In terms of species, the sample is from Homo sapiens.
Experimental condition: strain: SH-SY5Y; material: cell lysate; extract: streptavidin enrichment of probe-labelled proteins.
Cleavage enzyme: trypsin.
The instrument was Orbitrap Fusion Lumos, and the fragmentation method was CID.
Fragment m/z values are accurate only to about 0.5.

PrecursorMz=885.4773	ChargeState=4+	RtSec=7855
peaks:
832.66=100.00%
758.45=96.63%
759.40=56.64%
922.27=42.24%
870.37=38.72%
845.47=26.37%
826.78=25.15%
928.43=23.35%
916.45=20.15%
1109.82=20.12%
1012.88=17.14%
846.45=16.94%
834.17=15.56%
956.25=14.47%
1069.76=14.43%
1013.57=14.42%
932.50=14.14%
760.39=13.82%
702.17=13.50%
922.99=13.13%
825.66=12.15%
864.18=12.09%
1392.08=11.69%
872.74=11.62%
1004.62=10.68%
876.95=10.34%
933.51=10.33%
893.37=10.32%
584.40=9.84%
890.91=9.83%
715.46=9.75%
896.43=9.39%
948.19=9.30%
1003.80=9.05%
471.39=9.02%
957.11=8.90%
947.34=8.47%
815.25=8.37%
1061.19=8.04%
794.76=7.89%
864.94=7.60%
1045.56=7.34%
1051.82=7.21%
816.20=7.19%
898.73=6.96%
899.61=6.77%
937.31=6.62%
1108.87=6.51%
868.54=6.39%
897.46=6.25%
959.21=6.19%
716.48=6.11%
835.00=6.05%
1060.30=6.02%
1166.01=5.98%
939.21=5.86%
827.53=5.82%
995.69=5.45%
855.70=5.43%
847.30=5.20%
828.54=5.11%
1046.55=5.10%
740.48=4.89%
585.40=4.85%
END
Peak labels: 758.45 (y7) | 845.47 (y8 +S) | 932.50 (y9 +S) | 1045.56 (y10 +L) | 702.17 (y11 2+ +K[TMT6plex]) | 815.25 (y13 2+ +LI) | 1051.82 (y17 2+) | 1166.01 (y19 2+ +LD) | 834.17 (b15 2+) | 890.91 (b16 2+ +I) | 956.25 (b17 2+ +M) | 1012.88 (b18 2+ +L) | 740.48 (y7-H2O) | 827.53 (y8-H2O) | 759.40 (y7 isotope) | 846.45 (y8 isotope) | 933.51 (y9 isotope) | 1046.55 (y10 isotope)
Match: IITHPNFNGNTLDNDIMLIK[TMT6plex]LSSPATLNSR
Confidence: 0.90
Other candidates: n/a
Theoretical neutral mass: 3537.8816 Da | Measured neutral mass: 3537.880 Da